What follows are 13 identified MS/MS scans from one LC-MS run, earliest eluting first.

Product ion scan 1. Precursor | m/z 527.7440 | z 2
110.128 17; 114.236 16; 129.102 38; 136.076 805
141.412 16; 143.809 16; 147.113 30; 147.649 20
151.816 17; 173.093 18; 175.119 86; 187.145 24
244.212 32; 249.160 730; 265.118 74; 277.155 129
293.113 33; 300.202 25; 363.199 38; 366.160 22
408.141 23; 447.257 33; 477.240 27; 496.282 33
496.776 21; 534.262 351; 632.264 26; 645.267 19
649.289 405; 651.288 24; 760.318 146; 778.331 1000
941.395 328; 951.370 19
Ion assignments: 175.119 (y_1); 363.199 (y_3); 477.240 (y_4); 534.262 (y_5); 649.289 (y_6); 778.331 (y_7); 941.395 (y_8); 277.155 (b_2); 632.264 (y_6-NH3); 760.318 (y_7-H2O); 249.160 (a_2); 265.118 (YE-CO internal); 293.113 (YE internal); 408.141 (YED internal); 136.076 (Y immonium)
Likeliest peptide: LYEDGNTSR [very strong, 99%]
Formula: C43H67N13O18; Monoisotopic mass: 1053.4727 Da

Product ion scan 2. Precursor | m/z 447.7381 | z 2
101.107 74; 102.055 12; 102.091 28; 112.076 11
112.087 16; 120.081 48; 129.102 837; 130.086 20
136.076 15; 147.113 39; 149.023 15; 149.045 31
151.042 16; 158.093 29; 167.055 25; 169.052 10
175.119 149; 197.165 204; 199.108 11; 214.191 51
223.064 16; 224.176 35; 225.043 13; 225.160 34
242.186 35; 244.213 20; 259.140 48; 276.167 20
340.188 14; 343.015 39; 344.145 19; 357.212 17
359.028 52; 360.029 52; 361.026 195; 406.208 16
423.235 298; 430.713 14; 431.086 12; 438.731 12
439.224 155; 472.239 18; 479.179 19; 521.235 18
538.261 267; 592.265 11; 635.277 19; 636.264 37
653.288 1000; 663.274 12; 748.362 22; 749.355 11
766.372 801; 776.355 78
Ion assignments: 175.119 (y_1); 276.167 (y_2); 423.235 (y_3); 538.261 (y_4); 653.288 (y_5); 766.372 (y_6); 242.186 (b_2); 357.212 (b_3); 472.239 (b_4); 158.093 (y_1-NH3); 259.140 (y_2-NH3); 406.208 (y_3-NH3); 521.235 (y_4-NH3); 635.277 (y_5-H2O); 636.264 (y_5-NH3); 748.362 (y_6-H2O); 224.176 (b_2-H2O); 225.160 (b_2-NH3); 340.188 (b_3-NH3); 101.107 (a_1); 214.191 (a_2); 438.731 (prec-H2O²⁺); 439.224 (prec-NH3²⁺); 344.145 (IDD internal); 479.179 (DDFT internal); 112.087 (R-NH3 immonium); 120.081 (F immonium)
Likeliest peptide: KIDDFTR [very strong, 99%]
Formula: C39H63N11O13; Monoisotopic mass: 893.4607 Da

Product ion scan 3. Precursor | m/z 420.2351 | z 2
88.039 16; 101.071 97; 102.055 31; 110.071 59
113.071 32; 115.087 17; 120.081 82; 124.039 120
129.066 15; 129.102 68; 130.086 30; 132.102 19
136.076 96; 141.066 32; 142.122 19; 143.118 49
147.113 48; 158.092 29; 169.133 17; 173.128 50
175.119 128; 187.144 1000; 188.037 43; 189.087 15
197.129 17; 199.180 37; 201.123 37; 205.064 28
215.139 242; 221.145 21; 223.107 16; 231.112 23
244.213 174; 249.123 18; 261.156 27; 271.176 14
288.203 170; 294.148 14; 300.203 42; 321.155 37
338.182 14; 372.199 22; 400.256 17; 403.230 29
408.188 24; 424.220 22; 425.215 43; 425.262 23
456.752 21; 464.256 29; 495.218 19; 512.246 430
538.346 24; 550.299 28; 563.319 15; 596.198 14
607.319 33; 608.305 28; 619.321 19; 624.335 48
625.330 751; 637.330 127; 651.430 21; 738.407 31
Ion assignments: 175.119 (y_1); 338.182 (y_2); 425.215 (y_3); 512.246 (y_4); 625.330 (y_5); 738.407 (y_6); 215.139 (b_2); 158.092 (y_1-NH3); 321.155 (y_2-NH3); 408.188 (y_3-NH3); 495.218 (y_4-NH3); 607.319 (y_5-H2O); 608.305 (y_5-NH3); 197.129 (b_2-H2O); 187.144 (a_2); 173.128 (IS-CO internal); 201.123 (IS internal); 136.076 (Y immonium)
Likeliest peptide: TLISSYR [very strong, 99%]
Formula: C37H62N10O12; Monoisotopic mass: 838.4549 Da

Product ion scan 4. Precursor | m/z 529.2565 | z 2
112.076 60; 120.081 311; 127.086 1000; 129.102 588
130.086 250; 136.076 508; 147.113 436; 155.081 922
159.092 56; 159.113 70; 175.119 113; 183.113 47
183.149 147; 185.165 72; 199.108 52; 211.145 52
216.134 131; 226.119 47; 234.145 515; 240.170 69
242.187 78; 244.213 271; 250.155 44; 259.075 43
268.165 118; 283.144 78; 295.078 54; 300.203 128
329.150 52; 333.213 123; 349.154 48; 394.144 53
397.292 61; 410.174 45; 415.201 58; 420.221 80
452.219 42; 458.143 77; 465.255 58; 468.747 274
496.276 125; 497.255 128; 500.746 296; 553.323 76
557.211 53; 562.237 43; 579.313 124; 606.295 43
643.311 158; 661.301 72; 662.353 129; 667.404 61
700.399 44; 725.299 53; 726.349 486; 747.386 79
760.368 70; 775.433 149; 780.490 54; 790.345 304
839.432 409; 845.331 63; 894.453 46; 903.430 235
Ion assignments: 147.113 (y_1); 234.145 (y_2); 333.213 (y_3); 496.276 (y_4); 643.311 (y_5); 790.345 (y_6); 903.430 (y_7); 452.219 (y_7²⁺); 500.746 (y_8²⁺); 155.081 (b_2); 268.165 (b_3); 415.201 (b_4); 562.237 (b_5); 725.299 (b_6); 129.102 (y_1-H2O); 130.086 (y_1-NH3); 216.134 (y_2-H2O); 579.313 (y_5-CH4SO); 726.349 (y_6-CH4SO); 839.432 (y_7-CH4SO); 420.221 (y_7-CH4SO²⁺); 468.747 (y_8-CH4SO²⁺); 250.155 (b_3-H2O); 661.301 (b_6-CH4SO); 760.368 (b_7-CH4SO); 127.086 (a_2); 240.170 (a_3); 497.255 (prec-CH4SO²⁺); 183.149 (PL-CO internal); 211.145 (PL internal); 295.078 (M(+15.99)M(+15.99) internal); 410.174 (M(+15.99)YV internal); 458.143 (M(+15.99)M(+15.99)Y internal); 557.211 (M(+15.99)M(+15.99)YV internal); 136.076 (Y immonium)
Likeliest peptide: GPLM(+15.99)M(+15.99)YVSK [very strong, 99%]
Formula: C46H76N10O14S2; Monoisotopic mass: 1056.4984 Da

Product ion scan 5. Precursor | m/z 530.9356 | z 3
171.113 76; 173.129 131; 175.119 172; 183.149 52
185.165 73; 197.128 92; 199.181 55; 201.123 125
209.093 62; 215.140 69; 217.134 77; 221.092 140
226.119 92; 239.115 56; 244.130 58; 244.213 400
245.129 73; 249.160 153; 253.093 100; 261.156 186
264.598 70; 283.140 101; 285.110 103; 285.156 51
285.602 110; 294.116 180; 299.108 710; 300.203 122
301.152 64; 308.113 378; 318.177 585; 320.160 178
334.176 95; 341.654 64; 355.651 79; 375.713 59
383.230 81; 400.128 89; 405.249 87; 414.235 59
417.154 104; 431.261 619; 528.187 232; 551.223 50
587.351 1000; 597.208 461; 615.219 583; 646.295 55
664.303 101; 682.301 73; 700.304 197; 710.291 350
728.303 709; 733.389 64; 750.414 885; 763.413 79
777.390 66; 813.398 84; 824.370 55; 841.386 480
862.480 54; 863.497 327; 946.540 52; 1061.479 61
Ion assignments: 261.156 (y_2); 318.177 (y_3); 431.261 (y_4); 587.351 (y_6); 750.414 (y_7); 375.713 (y_7²⁺); 863.497 (y_8); 253.093 (b_2); 400.128 (b_3); 528.187 (b_4); 264.598 (b_4²⁺); 615.219 (b_5); 308.113 (b_5²⁺); 728.303 (b_6); 841.386 (b_7); 1061.479 (b_9); 244.130 (y_2-NH3); 301.152 (y_3-NH3); 414.235 (y_4-NH3); 733.389 (y_7-NH3); 551.223 (b_5-CH4SO); 597.208 (b_5-H2O); 299.108 (b_5-H2O²⁺); 664.303 (b_6-CH4SO); 710.291 (b_6-H2O); 355.651 (b_6-H2O²⁺); 777.390 (b_7-CH4SO); 700.304 (a_6); 813.398 (a_7); 171.113 (IG internal); 173.129 (SL-CO internal); 201.123 (SL internal); 221.092 (YG internal); 285.156 (IGN internal); 320.160 (YGV internal); 334.176 (LYG internal)
Likeliest peptide: HDM(+15.99)QSLLYGVIGNK [very strong, 99%]
Formula: C69H111N19O22S; Monoisotopic mass: 1589.7872 Da

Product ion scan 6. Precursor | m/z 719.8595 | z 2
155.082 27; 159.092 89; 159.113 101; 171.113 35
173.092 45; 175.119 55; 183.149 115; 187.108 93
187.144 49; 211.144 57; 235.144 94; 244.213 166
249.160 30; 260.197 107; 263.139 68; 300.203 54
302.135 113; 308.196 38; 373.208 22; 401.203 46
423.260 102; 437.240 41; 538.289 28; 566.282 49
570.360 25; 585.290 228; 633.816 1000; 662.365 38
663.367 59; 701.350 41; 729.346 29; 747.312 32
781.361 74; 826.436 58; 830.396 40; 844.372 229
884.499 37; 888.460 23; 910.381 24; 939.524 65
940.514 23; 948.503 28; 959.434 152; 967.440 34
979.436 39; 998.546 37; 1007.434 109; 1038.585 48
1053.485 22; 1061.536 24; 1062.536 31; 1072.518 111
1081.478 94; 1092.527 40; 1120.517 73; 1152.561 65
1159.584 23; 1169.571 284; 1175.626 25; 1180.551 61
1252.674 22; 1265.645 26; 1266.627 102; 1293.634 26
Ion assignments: 260.197 (y_2); 423.260 (y_3); 538.289 (y_4); 701.350 (y_5); 830.396 (y_6); 959.434 (y_7); 1072.518 (y_8); 1169.571 (y_9); 585.290 (y_9²⁺); 1266.627 (y_10); 633.816 (y_10²⁺); 173.092 (b_2); 155.082 (b_2-H2O); 183.149 (PI-CO internal); 211.144 (PI internal); 308.196 (PPI internal); 437.240 (PPIE internal); 566.282 (PPIEE internal); 729.346 (PPIEEY internal)
Likeliest peptide: ATPPIEEYDYLK [very strong, 99%]
Formula: C67H99N13O22; Monoisotopic mass: 1437.7028 Da

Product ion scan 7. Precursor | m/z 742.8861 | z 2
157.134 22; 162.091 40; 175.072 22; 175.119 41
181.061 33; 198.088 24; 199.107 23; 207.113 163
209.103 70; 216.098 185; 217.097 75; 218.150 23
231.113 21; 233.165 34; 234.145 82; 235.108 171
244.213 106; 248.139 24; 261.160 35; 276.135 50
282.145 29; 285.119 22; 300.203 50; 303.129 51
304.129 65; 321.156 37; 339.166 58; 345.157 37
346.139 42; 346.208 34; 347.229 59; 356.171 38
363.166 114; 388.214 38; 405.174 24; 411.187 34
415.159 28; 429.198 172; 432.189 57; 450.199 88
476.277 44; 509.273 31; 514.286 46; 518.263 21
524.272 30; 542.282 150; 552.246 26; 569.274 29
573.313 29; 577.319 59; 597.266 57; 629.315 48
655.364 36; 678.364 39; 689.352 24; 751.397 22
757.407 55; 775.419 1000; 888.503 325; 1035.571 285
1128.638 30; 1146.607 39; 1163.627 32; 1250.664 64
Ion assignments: 234.145 (y_2); 347.229 (y_3); 476.277 (y_4); 577.319 (y_5); 678.364 (y_6); 775.419 (y_7); 388.214 (y_7²⁺); 888.503 (y_8); 1035.571 (y_9); 1163.627 (y_10); 1250.664 (y_11); 235.108 (b_2); 450.199 (b_4); 597.266 (b_5); 757.407 (y_7-H2O); 1146.607 (y_10-NH3); 573.313 (y_10-H2O²⁺); 217.097 (b_2-H2O); 304.129 (b_3-H2O); 432.189 (b_4-H2O); 207.113 (a_2); 569.274 (a_5); 175.072 (SS internal); 198.088 (SQ-H2O internal); 199.107 (PT internal); 216.098 (SQ internal); 233.165 (FL-CO internal); 248.139 (QF-CO internal); 261.160 (FL internal); 276.135 (QF internal); 285.119 (SSQ-H2O internal); 303.129 (SSQ internal); 345.157 (SQF-H2O internal); 363.166 (SQF internal); 429.198 (PTTE internal); 542.282 (PTTEI internal); 629.315 (PTTEIS internal)
Likeliest peptide: FSSQFLPTTEISK [very strong, 99%]
Formula: C68H105N15O22; Monoisotopic mass: 1483.7559 Da

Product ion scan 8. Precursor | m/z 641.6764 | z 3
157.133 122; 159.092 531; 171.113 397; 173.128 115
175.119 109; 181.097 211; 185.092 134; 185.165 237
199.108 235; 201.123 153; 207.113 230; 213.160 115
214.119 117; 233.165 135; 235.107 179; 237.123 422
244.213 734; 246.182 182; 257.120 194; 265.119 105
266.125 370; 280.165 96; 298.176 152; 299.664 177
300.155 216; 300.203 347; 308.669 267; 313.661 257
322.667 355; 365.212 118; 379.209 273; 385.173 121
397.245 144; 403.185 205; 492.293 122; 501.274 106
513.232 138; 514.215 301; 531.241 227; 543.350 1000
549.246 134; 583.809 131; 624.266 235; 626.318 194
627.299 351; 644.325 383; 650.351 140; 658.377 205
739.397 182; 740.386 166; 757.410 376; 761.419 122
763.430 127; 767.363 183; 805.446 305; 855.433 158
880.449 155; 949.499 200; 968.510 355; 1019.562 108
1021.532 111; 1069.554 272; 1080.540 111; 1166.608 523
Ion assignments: 246.182 (y_2); 543.350 (y_5); 658.377 (y_6); 805.446 (y_7); 968.510 (y_8); 1069.554 (y_9); 1166.608 (y_10); 583.809 (y_10²⁺); 266.125 (b_2); 403.185 (b_3); 531.241 (b_4); 644.325 (b_5); 322.667 (b_5²⁺); 757.410 (b_6); 379.209 (b_6²⁺); 385.173 (b_3-H2O); 513.232 (b_4-H2O); 514.215 (b_4-NH3); 257.120 (b_4-H2O²⁺); 626.318 (b_5-H2O); 627.299 (b_5-NH3); 313.661 (b_5-H2O²⁺); 739.397 (b_6-H2O); 740.386 (b_6-NH3); 880.449 (b_15-NH3²⁺); 171.113 (PT-CO internal); 173.128 (SI-CO internal); 181.097 (PT-H2O internal); 185.092 (PS internal); 185.165 (IV-CO internal); 199.108 (PT internal); 201.123 (SI internal); 213.160 (IV internal); 237.123 (TY-CO internal); 265.119 (TY internal); 280.165 (PSI-H2O internal); 298.176 (PSI internal); 397.245 (PSIV internal); 492.293 (HQLL internal); 624.266 (PTYFD internal)
Likeliest peptide: QHHQLLPTYFDPSIVK [very strong, 99%]
Formula: C90H135N23O24; Monoisotopic mass: 1922.0050 Da

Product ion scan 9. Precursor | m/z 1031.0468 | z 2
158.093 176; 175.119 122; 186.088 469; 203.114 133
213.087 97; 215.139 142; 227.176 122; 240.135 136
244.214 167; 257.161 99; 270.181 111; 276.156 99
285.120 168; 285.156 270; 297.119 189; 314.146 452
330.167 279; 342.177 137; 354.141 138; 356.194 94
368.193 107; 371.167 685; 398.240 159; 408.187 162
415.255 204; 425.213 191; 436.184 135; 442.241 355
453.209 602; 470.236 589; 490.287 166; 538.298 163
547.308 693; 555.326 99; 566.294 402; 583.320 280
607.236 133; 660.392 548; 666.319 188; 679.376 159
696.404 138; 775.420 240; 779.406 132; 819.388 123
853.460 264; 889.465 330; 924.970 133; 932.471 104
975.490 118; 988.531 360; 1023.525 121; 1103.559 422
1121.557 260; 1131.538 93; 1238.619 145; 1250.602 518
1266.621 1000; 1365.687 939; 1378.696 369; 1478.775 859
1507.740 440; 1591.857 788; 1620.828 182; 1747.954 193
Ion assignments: 276.156 (y_2); 490.287 (y_4); 547.308 (y_5); 660.392 (y_6); 775.420 (y_7); 889.465 (y_8); 988.531 (y_9); 1103.559 (y_10); 1266.621 (y_11); 1365.687 (y_12); 1478.775 (y_13); 1591.857 (y_14); 1747.954 (y_16); 186.088 (b_2); 314.146 (b_3); 371.167 (b_4); 470.236 (b_5); 583.320 (b_6); 696.404 (b_7); 297.119 (b_3-NH3); 354.141 (b_4-NH3); 453.209 (b_5-NH3); 566.294 (b_6-NH3); 679.376 (b_7-NH3); 158.093 (a_2); 442.241 (a_5); 555.326 (a_6); 215.139 (TL internal); 227.176 (II internal); 270.181 (GVI internal); 285.156 (QGV internal); 356.194 (AQGV internal); 398.240 (QGVI internal)
Likeliest peptide: NAQGVIIVYDVNDIGTLEK [very strong, 99%]
Formula: C91H149N23O31; Monoisotopic mass: 2060.0790 Da

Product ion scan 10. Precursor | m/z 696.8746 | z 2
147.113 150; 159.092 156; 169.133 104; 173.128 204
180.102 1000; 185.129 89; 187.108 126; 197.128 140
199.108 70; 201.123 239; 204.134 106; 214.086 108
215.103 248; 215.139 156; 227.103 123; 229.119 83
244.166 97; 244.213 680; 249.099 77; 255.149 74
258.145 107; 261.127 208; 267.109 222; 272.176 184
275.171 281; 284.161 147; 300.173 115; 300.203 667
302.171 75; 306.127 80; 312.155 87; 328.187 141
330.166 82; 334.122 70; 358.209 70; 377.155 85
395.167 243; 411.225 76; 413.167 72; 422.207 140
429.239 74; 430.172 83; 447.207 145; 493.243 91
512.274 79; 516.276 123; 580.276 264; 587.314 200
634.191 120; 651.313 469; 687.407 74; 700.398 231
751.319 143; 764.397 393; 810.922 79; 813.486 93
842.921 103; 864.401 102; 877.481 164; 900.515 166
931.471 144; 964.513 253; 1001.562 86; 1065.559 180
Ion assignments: 147.113 (y_1); 275.171 (y_2); 422.207 (y_3); 493.243 (y_4); 580.276 (y_5); 651.313 (y_6); 764.397 (y_7); 877.481 (y_8); 964.513 (y_9); 1065.559 (y_10); 215.103 (b_2); 328.187 (b_3); 258.145 (y_2-NH3); 358.209 (y_3-CH4SO); 516.276 (y_5-CH4SO); 587.314 (y_6-CH4SO); 700.398 (y_7-CH4SO); 813.486 (y_8-CH4SO); 900.515 (y_9-CH4SO); 1001.562 (y_10-CH4SO); 411.225 (b_4-H2O); 187.108 (a_2); 284.161 (LTS-H2O internal); 302.171 (LTS internal); 312.155 (DLT-H2O internal); 330.166 (DLT internal)
Likeliest peptide: VDLTSLLASAM(+15.99)QK [very strong, 99%]
Formula: C59H105N15O21S; Monoisotopic mass: 1391.7330 Da
Probably mixed in: EHQPC(+57.02)VIFM(+15.99)DEIDAIAGK, charge 3, m/z 697.00; its peaks: 204.134 (y_2); 267.109 (b_2); 395.167 (b_3); 687.407 (y_7); 751.319 (b_6); 864.401 (b_7); 931.471 (y_9)

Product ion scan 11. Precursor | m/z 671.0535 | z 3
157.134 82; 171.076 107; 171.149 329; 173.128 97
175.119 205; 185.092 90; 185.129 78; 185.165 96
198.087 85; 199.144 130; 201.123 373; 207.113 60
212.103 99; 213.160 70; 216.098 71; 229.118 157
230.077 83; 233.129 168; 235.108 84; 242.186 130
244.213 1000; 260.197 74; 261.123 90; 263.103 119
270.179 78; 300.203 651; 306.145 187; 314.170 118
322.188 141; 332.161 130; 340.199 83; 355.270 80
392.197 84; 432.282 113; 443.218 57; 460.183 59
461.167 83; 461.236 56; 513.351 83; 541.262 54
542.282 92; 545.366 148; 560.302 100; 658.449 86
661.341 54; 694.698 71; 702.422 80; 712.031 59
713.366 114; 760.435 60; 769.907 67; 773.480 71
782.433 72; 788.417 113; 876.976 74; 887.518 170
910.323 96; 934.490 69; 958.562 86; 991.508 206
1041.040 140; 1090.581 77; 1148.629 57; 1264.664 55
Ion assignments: 260.197 (y_2); 432.282 (y_4); 545.366 (y_5); 658.449 (y_6); 773.480 (y_7); 887.518 (y_8); 958.562 (y_9); 242.186 (b_2); 355.270 (b_3); 876.976 (y_17-NH3²⁺)
Likeliest peptide: IKIPNLTDGTANDIITAIK [strong, 90%]
Formula: C89H155N23O29; Monoisotopic mass: 2010.1361 Da

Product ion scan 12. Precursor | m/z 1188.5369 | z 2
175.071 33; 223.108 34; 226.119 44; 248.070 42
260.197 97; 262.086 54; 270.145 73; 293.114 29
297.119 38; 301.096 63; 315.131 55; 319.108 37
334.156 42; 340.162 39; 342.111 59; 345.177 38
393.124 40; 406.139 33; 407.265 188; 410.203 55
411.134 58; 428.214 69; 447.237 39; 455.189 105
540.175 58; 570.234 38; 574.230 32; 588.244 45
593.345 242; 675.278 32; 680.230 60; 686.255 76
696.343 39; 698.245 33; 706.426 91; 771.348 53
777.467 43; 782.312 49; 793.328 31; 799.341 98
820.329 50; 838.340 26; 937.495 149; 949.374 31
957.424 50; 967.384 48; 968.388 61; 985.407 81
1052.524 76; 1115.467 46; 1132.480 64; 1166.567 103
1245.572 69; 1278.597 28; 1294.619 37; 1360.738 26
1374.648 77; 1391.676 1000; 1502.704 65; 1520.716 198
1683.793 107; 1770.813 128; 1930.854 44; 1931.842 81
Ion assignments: 260.197 (y_2); 407.265 (y_3); 593.345 (y_4); 706.426 (y_5); 777.467 (y_6); 937.495 (y_7); 1052.524 (y_8); 1166.567 (y_9); 1294.619 (y_10); 1391.676 (y_11); 696.343 (y_11²⁺); 1520.716 (y_12); 1683.793 (y_13); 1770.813 (y_14); 1930.854 (y_15); 175.071 (b_2); 345.177 (b_4); 1374.648 (y_11-NH3); 1502.704 (y_12-H2O); 270.145 (b_3-H2O); 428.214 (b_5-H2O); 588.244 (b_6-H2O); 675.278 (b_7-H2O); 838.340 (b_8-H2O); 967.384 (b_9-H2O); 226.119 (PQ internal); 248.070 (C(+57.02)S internal); 262.086 (TC(+57.02) internal); 293.114 (YE internal); 301.096 (GTC(+57.02)-H2O internal); 319.108 (GTC(+57.02) internal); 334.156 (WF internal); 340.162 (PQN internal); 393.124 (C(+57.02)SY-H2O internal); 406.139 (GTC(+57.02)S internal); 411.134 (C(+57.02)SY internal); 447.237 (LWF internal); 455.189 (PQND internal); 540.175 (C(+57.02)SYE internal); 686.255 (PQNDC(+57.02)A internal); 1931.842 (y_15 13C)
Likeliest peptide: SSIGTC(+57.02)SYEPQNDC(+57.02)ALWFIK [very strong, 99%]
Formula: C104H154N26O34S2; Monoisotopic mass: 2375.0562 Da

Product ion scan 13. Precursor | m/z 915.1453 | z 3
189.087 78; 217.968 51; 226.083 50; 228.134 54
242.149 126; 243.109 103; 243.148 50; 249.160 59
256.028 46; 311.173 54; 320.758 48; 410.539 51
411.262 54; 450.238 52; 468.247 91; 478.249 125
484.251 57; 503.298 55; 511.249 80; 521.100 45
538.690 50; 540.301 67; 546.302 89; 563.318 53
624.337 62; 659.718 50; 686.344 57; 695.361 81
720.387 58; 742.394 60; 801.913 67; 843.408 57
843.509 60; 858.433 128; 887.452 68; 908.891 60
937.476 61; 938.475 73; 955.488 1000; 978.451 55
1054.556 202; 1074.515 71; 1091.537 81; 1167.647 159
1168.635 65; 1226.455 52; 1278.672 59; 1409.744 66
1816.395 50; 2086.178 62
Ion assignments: 511.249 (y_4); 624.337 (y_5); 858.433 (y_7); 955.488 (y_8); 478.249 (y_8²⁺); 1054.556 (y_9); 1167.647 (y_10); 1409.744 (y_12); 189.087 (b_2); 937.476 (y_8-H2O); 1278.672 (y_11-NH3); 468.247 (b_5-H2O); 228.134 (LN internal); 242.149 (LQ internal); 243.109 (QN internal); 411.262 (PSLL internal); 484.251 (LQNQ internal); 540.301 (PSLLE internal)
Likeliest peptide: STPSLLETTYLQNQLVPSFLNSYK [strong, 90%]
Formula: C125H195N29O40; Monoisotopic mass: 2742.4116 Da

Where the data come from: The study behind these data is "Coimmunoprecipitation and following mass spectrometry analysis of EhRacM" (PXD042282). The sample was obtained from Entamoeba histolytica HM-1:IMSS. The study asks which proteins bind the Rho small GTPase EhRacM, a negative regulator of macropinocytosis in Entamoeba histolytica. HA-tagged EhRacM and an empty HA vector (mock) were expressed in trophozoites, crosslinked, and immunoprecipitated with anti-HA. Three independent co-IP pairs were analysed by shotgun proteomics. Conditions of this sample: strain: HM-1:IMSS; material: trophozoites; genotype: HA-EhRacM overexpression; treatment: DSP crosslinking; medium: BIS medium; extract: anti-HA co-immunoprecipitation eluate. Digestion was done with trypsin. Tandem mass spectra were obtained on Orbitrap Fusion Lumos.